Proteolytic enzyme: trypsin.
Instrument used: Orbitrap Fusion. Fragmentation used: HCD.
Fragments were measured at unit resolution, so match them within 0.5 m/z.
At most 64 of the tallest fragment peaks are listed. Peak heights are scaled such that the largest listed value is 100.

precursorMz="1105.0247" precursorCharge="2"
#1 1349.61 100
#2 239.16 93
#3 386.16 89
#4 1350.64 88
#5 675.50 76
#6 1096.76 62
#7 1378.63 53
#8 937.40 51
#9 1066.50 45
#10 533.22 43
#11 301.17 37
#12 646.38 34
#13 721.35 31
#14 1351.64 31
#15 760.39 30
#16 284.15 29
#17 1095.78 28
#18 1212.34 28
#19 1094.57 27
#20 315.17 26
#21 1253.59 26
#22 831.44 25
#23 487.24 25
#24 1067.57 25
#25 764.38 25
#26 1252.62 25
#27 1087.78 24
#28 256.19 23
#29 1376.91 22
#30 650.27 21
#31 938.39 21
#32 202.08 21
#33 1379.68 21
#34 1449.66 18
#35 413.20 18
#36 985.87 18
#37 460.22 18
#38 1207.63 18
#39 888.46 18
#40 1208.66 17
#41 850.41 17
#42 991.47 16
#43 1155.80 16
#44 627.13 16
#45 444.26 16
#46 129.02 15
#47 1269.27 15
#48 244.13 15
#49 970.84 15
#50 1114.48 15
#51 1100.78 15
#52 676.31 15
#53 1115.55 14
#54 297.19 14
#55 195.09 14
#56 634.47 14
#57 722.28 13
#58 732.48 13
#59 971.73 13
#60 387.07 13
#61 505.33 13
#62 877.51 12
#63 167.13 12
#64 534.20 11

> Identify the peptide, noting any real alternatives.
  THFFLNAGNLCNLNYGEGPK	very strong

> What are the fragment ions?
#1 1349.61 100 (none)
#2 239.16 93 (b2)
#3 386.16 89 (b3)
#4 1350.64 88 (none)
#5 675.50 76 (none)
#6 1096.76 62 (none)
#7 1378.63 53 (y13)
#8 937.40 51 (none)
#9 1066.50 45 (none)
#10 533.22 43 (b4)
#11 301.17 37 (y3)
#12 646.38 34 (b5)
#13 721.35 31 (none)
#14 1351.64 31 (none)
#15 760.39 30 (b6)
#16 284.15 29 (y3-NH3)
#17 1095.78 28 (none)
#18 1212.34 28 (none)
#19 1094.57 27 (y10)
#20 315.17 26 (none)
#21 1253.59 26 (none)
#22 831.44 25 (b7)
#23 487.24 25 (y5)
#24 1067.57 25 (none)
#25 764.38 25 (y7)
#26 1252.62 25 (none)
#27 1087.78 24 (none)
#28 256.19 23 (none)
#29 1376.91 22 (none)
#30 650.27 21 (y6)
#31 938.39 21 (none)
#32 202.08 21 (none)
#33 1379.68 21 (y13 isotope)
#34 1449.66 18 (y14)
#35 413.20 18 (y4-NH3)
#36 985.87 18 (none)
#37 460.22 18 (none)
#38 1207.63 18 (y11)
#39 888.46 18 (b8)
#40 1208.66 17 (none)
#41 850.41 17 (none)
#42 991.47 16 (y9)
#43 1155.80 16 (none)
#44 627.13 16 (none)
#45 444.26 16 (none)
#46 129.02 15 (y1-H2O)
#47 1269.27 15 (none)
#48 244.13 15 (y2)
#49 970.84 15 (none)
#50 1114.48 15 (none)
#51 1100.78 15 (none)
#52 676.31 15 (none)
#53 1115.55 14 (none)
#54 297.19 14 (none)
#55 195.09 14 (none)
#56 634.47 14 (none)
#57 722.28 13 (none)
#58 732.48 13 (a6)
#59 971.73 13 (none)
#60 387.07 13 (b3 isotope)
#61 505.33 13 (a4)
#62 877.51 12 (y8)
#63 167.13 12 (none)
#64 534.20 11 (b4 isotope)